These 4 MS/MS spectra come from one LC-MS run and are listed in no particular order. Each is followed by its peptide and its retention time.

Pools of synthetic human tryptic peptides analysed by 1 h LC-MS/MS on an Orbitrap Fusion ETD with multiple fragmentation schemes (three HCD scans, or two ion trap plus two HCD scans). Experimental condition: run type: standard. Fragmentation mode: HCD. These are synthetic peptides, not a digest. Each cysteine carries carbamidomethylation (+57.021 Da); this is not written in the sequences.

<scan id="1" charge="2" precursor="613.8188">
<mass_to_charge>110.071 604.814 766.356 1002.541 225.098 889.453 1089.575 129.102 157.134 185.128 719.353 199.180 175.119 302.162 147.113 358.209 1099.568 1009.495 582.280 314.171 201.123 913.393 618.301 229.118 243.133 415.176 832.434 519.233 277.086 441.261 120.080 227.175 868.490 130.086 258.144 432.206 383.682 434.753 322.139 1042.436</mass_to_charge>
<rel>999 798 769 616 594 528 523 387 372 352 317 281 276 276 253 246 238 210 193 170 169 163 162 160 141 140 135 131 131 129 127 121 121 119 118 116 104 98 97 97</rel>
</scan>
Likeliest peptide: HSLGLTVSPCR (0.99)
Fragment ions: 110.071 immonium H; 604.814 p-18^2; 1002.541 y9; 225.098 b2; 889.453 y8; 1089.575 y10; 719.353 y6; 175.119 y1; 201.123 internal SL; 618.301 y5; 415.176 y3-17; 832.434 y7; 519.233 y4; 258.144 internal SLG; 432.206 y3
tR = 26.4 min

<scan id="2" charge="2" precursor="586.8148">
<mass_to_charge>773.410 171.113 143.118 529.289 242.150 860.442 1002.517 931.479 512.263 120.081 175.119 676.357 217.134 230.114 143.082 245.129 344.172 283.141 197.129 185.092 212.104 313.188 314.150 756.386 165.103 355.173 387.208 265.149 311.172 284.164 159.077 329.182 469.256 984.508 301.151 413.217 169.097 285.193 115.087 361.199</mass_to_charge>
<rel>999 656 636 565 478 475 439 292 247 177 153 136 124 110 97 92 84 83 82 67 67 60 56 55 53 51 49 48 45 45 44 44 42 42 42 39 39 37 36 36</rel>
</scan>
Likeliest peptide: AVAASPFPAWR (0.99)
Fragment ions: 773.410 y6; 171.113 b2; 143.118 a2; 529.289 y4; 242.150 b3; 860.442 y7; 1002.517 y9; 931.479 y8; 512.263 y4-17; 120.081 immonium F; 175.119 y1; 676.357 y5; 217.134 internal PF-28; 230.114 internal AAS; 143.082 internal AA; 245.129 internal PF; 344.172 y2-17; 185.092 internal SP; 212.104 internal AAS-18; 313.188 b4; 756.386 y6-17; 387.208 y6^2; 159.077 internal AS; 329.182 internal VAAS; 984.508 y9-18; 413.217 internal PFPA; 169.097 internal PA; 285.193 a4; 115.087 internal AA-28; 361.199 y2
tR = 39.8 min

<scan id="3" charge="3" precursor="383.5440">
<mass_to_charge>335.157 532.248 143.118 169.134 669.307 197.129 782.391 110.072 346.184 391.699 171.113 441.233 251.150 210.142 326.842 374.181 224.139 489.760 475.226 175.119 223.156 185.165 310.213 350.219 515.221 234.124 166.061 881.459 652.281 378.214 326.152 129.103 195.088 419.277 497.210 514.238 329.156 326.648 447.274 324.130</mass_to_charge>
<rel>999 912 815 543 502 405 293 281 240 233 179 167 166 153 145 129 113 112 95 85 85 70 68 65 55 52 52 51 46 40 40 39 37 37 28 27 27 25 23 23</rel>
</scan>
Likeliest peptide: AVPVLHGEGNR (0.99)
Fragment ions: 335.157 y6^2; 532.248 y5; 143.118 a2; 169.134 internal VP-28; 669.307 y6; 197.129 internal VP; 782.391 y7; 110.072 immonium H; 346.184 y3; 391.699 y7^2; 171.113 b2; 441.233 y8^2; 251.150 internal LH; 326.842 y9^3; 489.760 y9^2; 475.226 y4; 175.119 y1; 223.156 internal LH-28; 310.213 internal PVL; 350.219 internal VLH; 515.221 y5-17; 881.459 y8; 652.281 y6-17; 326.152 y6-18^2; 195.088 internal HG; 514.238 y5-18; 329.156 y3-17; 326.648 y6-17^2; 447.274 internal PVLH; 324.130 internal HGE
tR = 19.6 min

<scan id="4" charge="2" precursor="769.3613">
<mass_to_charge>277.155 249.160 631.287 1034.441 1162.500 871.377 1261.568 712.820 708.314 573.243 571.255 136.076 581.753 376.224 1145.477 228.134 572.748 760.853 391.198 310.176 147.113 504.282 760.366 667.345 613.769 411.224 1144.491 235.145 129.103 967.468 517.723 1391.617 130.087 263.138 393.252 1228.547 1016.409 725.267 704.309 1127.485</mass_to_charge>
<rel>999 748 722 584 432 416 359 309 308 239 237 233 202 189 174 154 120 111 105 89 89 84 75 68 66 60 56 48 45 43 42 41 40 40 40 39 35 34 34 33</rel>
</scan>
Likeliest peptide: LYVQYYHCTYK (0.99)
Fragment ions: 277.155 b2; 249.160 a2; 631.287 y9^2; 1034.441 y7; 1162.500 y8; 871.377 y6; 1261.568 y9; 712.820 y10^2; 708.314 y5; 573.243 y8-17^2; 571.255 y4; 136.076 immonium Y; 581.753 y8^2; 376.224 b3; 1145.477 y8-17; 228.134 internal VQ; 572.748 y8-18^2; 760.853 p-17^2; 391.198 internal YVQ; 310.176 y2; 147.113 y1; 504.282 b4; 667.345 b5; 411.224 y3; 1144.491 y8-18; 235.145 internal YV-28; 129.103 y1-18; 967.468 b7; 517.723 y7^2; 1391.617 b10; 130.087 y1-17; 263.138 internal YV; 1228.547 b9; 704.309 y10-17^2
tR = 27.2 min